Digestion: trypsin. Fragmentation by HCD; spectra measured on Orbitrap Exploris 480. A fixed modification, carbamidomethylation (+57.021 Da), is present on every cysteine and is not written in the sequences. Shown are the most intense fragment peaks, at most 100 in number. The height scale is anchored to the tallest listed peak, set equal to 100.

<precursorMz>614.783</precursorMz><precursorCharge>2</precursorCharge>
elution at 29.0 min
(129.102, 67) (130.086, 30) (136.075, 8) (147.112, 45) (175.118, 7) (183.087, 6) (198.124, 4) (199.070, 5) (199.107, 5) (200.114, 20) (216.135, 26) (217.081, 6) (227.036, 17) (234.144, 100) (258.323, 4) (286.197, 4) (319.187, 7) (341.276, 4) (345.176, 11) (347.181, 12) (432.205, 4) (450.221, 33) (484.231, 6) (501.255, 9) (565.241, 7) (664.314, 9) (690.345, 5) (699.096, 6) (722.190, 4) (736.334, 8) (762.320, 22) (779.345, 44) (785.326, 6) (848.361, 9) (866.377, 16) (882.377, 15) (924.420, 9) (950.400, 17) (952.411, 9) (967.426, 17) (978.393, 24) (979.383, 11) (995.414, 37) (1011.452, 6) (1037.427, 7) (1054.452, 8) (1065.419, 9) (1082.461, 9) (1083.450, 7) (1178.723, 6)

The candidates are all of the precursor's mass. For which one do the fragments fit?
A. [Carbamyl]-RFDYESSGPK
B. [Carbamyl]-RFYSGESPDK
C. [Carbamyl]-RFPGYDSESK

Option C: [Carbamyl]-RFPGYDSESK.

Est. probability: 90%
Explained peaks: [(234.144, "y2+"), (129.102, "y1-H2O+"), (147.112, "y1+"), (779.345, "b6+"), (995.414, "b8+"), (450.221, "y4+"), (130.086, "y1-NH3+"), (216.135, "y2-H2O+"), (978.393, "b8-NH3+"), (762.320, "b6-NH3+"), (200.114, "b1+"), (967.426, "a8+"), (866.377, "b7+"), (882.377, "y8+"), (347.181, "b2+"), (345.176, "y3-H2O+"), (1082.461, "b9+"), (664.314, "b5+"), (501.255, "b4+"), (1065.419, "b9-NH3+"), (848.361, "b7-H2O+"), (1054.452, "a9+"), (136.075, "imm Y"), (565.241, "y5+"), (319.187, "a2+"), (785.326, "y7+"), (484.231, "b4-NH3+"), (217.081, "internal SE"), (1011.452, "y9-H2O+"), (199.070, "internal SE-H2O"), (432.205, "y4-H2O+")]